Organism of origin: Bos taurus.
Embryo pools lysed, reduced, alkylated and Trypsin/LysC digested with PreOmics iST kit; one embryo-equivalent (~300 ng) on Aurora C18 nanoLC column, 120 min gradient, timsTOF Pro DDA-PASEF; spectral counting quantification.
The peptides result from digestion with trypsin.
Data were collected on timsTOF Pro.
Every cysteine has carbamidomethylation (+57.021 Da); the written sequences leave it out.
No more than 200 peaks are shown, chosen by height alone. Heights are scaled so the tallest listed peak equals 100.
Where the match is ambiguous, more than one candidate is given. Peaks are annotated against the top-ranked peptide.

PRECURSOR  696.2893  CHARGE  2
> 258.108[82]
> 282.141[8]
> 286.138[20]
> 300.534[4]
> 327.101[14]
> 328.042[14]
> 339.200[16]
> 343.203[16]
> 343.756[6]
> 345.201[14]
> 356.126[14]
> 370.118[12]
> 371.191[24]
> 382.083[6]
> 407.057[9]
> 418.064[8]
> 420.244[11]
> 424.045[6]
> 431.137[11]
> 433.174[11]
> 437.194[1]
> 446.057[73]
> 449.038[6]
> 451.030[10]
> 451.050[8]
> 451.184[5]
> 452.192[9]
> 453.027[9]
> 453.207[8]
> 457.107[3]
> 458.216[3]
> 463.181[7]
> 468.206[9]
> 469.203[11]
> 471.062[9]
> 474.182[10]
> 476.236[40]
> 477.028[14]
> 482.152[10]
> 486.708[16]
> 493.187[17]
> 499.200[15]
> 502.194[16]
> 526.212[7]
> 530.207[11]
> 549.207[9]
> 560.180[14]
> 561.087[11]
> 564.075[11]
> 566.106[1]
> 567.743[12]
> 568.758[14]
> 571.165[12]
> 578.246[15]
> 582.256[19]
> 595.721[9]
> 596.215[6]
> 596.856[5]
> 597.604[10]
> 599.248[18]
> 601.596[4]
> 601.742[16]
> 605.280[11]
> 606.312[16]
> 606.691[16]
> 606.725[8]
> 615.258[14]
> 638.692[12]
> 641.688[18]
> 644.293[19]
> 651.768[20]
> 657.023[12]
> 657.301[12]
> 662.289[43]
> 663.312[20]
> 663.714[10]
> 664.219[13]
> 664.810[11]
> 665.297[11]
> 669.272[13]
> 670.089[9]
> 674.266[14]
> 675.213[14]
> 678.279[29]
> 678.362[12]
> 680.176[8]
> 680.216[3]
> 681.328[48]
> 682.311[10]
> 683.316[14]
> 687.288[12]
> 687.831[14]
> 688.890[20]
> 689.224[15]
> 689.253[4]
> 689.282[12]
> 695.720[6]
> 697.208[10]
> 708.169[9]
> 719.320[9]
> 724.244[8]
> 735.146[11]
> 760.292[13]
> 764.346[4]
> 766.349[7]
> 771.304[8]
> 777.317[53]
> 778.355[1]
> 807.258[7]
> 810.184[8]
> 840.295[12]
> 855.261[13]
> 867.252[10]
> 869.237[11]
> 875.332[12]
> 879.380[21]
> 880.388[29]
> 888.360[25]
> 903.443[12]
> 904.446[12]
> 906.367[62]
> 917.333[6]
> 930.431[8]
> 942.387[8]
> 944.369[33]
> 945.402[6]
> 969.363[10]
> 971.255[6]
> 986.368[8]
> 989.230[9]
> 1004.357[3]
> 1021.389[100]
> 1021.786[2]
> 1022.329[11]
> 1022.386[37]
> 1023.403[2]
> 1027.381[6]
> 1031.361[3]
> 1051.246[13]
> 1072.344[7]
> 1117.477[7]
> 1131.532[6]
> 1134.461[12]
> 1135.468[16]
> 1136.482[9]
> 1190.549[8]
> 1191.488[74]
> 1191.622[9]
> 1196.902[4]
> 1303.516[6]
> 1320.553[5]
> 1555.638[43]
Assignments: 258.108 b3, 286.138 int. GLD, 371.191 b4, 431.137 int. EDGE, 458.216 y4-18, 468.206 b5-18, 476.236 y4, 502.194 y9-18^2, 567.743 y10^2, 605.280 y5, 615.258 b6, 644.293 y6-18, 651.768 y12-18^2, 662.289 y6, 687.288 prec-18^2, 760.292 y7-17, 777.317 y7, 888.360 y8-18, 906.367 y8, 1004.357 y9-17, 1021.389 y9, 1022.386 y9 isotope, 1027.381 b10-18, 1134.461 y10, 1135.468 y10 isotope, 1191.488 y11, 1303.516 y12-17, 1320.553 y12
Match: AEGLDEDGEEEAK (prob. 0.99)
Modifications: none; Theoretical neutral mass: 1390.5736 Da; Precursor mass error: -6.9 ppm; Explained intensity: 34%; Backbone bonds with an ion: 9 of 12; Protein's organism: Bos taurus